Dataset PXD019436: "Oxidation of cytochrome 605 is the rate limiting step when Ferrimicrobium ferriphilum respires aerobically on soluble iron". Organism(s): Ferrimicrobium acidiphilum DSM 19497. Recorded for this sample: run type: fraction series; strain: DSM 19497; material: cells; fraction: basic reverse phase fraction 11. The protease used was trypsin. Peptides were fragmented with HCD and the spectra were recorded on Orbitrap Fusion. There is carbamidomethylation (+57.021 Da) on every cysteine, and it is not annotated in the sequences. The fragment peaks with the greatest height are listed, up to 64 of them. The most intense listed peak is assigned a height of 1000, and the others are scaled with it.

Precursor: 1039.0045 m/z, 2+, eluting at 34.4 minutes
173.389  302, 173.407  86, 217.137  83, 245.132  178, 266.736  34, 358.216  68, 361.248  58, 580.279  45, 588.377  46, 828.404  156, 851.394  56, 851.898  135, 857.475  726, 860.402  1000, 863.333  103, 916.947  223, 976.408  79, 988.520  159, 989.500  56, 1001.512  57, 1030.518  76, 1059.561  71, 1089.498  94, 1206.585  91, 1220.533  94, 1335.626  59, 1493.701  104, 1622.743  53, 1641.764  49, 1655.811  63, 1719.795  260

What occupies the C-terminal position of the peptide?
Residue: lysine (K).

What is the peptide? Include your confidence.
IMLPEGTEM[Oxidation]AMPGDNITIK
Reliability: 99%

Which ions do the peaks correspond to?
y3 +TIK: 361.25
y5 +NI: 588.38
y8 +PGD: 857.48
y9 +M: 988.52
y10 +A: 1059.56
y11 +M[Oxidation]: 1206.59
y12 +E: 1335.63
y14 +GT: 1493.70
y15 +E: 1622.74
y16 +P: 1719.80
y16++: 860.40
y17++ +L: 916.95
b2 +IM: 245.13
b3 +L: 358.22
b10: 1089.50
b11 +M: 1220.53
y16-CH4SO++: 828.40
y16-H2O++: 851.39
y16-NH3++: 851.90
a2: 217.14

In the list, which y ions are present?
y3, y5, y8, y9, y10, y11, y12, y14, y15, y16 and y17.

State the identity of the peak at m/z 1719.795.
The ion observed at m/z 1719.795 is y16. It represents the last 16 residues (PEGTEMAMPGDNITIK), charge 1+.

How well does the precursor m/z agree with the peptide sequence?
The m/z calculates to 1039.0043, so the error is +0.1 ppm.